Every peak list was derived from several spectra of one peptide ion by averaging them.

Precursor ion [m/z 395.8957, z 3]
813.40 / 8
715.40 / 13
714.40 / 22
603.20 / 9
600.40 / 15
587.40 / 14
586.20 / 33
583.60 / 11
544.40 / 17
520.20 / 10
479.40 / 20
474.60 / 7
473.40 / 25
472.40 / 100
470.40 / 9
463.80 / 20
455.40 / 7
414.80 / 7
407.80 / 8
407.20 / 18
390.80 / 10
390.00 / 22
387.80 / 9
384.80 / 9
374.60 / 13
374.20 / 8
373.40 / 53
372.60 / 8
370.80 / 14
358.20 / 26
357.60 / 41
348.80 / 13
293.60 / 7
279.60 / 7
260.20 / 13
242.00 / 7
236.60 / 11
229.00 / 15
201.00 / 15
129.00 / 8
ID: DLEDLQVLIK
Certainty: 99%
PTMs: none
Theoretical neutral mass: 1184.6653 Da
Identified fragments:
- y2, 260.20
- y3, 373.40
- y4, 472.40
- y5, 600.40
- y7^2, 414.80
- y8^2, 479.40
- b3, 358.20
- b5, 586.20
- b5^2, 293.60
- b6, 714.40
- b7, 813.40
- b7^2, 407.20
- b8^2, 463.80
- b9^2, 520.20
- y8-18^2, 470.40
- b6-18^2 or y6-17^2, 348.80
- y6^2 or b6^2, 357.60
- parent-18^3, 390.00
- y3+i, 374.20
- y4+i, 473.40
- b6+i, 715.40

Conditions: This sample is of Danio rerio origin. Peptide fragmentation: CID. Low-resolution MS/MS; allow 0.5 m/z on fragment masses.